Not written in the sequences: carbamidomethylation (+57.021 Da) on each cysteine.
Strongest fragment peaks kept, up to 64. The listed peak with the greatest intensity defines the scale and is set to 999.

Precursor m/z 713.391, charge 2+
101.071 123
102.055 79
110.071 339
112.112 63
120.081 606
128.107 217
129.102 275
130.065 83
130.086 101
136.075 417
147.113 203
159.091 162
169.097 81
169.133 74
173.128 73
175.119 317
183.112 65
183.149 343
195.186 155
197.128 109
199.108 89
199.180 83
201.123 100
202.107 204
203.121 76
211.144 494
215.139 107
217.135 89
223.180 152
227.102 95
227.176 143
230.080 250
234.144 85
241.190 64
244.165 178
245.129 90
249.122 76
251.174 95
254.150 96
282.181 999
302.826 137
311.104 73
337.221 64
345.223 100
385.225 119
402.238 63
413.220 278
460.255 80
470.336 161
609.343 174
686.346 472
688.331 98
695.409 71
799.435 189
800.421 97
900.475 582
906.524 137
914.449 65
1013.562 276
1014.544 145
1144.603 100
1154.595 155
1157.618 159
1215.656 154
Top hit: (+26)-LAAMLTLPEDVAR, probability 85%
PTMs: an acetaldehyde adduct on the N-terminus; Theoretical neutral mass: 1424.7697 Da; Share of listed intensity explained: 44%; Bond coverage: 9 of 12; From protein: [Pyruvate dehydrogenase [acetyl-transferring]]-phosphatase 2, mitochondrial (Pdp2, Q504M2); Organism: Mus musculus; Neutral mass: 1424.767 Da; Residues the ladder does not order: L1-A2, P8-E9, V11-A12
Fragment matches:
175.119	y(1)
345.223	y(3)
460.255	y(4)
686.346	y(6)
799.435	y(7)
900.475	y(8)
1013.562	y(9)
1144.603	y(10)
211.144	b(2)
282.181	b(3)
413.220	b(4)
609.343	b(6)-18
112.112	a(1)
183.149	a(2)
385.225	a(4)
197.128	int(LT-18)
199.108	int(PE-28)
215.139	int(LT)
227.102	int(PE)
102.055	E immonium

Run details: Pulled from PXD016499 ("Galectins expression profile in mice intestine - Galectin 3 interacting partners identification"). Taxon: Mus musculus. Conditions of this sample: strain: C57BL/6; material: jejunum enterocytes. Digested with trypsin. The peptide ions were fragmented by HCD.